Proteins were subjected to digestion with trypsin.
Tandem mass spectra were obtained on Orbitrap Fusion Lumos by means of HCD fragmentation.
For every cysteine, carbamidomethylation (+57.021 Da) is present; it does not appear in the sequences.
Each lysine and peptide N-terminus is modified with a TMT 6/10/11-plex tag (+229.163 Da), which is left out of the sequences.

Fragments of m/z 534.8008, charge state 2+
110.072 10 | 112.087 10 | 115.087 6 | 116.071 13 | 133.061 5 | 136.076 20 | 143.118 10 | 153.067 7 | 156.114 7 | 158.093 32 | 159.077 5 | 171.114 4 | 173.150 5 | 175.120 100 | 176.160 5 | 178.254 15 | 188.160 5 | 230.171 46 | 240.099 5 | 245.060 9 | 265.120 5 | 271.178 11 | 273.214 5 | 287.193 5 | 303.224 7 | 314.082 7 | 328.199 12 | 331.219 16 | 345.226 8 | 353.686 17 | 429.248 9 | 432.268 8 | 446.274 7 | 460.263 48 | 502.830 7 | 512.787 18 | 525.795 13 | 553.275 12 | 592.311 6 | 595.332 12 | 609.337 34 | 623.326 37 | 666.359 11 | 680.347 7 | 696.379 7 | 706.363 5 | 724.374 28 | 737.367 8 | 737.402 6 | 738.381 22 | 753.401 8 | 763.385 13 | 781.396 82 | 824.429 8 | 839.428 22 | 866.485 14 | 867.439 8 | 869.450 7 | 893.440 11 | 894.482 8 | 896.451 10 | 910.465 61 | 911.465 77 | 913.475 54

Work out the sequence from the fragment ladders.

Since the precursor at m/z 534.8008 has charge 2+, its neutral mass is 1067.587 Da.

y series (read from the C-terminus; start 19.018, water plus a proton):
y1 175.120: +156.102 = R
y3 345.226: +170.106 = possibly A + V, or G + L/I (order not shown)
y4 446.274: +101.048 = T
y5 609.337: +163.063 = Y
y6 738.381: +129.044 = E
Final y -> MH+: 330.21 = T with the terminal +229.16

With a proton (1.007) as the starting point, the b ladder from the N-terminus reads:
b1 331.219: +330.212 = T with the terminal +229.16
b2 460.263: +129.044 = E
b3 623.326: +163.063 = Y
b4 724.374: +101.048 = T
b5 781.396: +57.022 = G
b6 894.482: +113.086 = L/I
End of the b ladder to MH+ - H2O: 156.10 = R

The spectrum is assigned to TEYTGLR, calculated mass 1067.581 Da. Caveat: nothing in these steps tells L from I.

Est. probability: 99%
Ions assigned:
175.12: y1
345.23: y3
446.27: y4
609.34: y5
738.38: y6
331.22: b1
460.26: b2
623.33: b3
724.37: b4
781.40: b5
894.48: b6
158.09: y1-NH3
271.18: y2-NH3
328.20: y3-NH3
429.25: y4-NH3
592.31: y5-NH3
706.36: b4-H2O
763.39: b5-H2O
303.22: a1
432.27: a2
595.33: a3
696.38: a4
753.40: a5
866.49: a6
525.80: parent-H2O^2+
143.12: internal GL-CO
159.08: internal TG
171.11: internal GL
265.12: internal YT
112.09: R-NH3 immonium
136.08: Y immonium
230.17: tag ion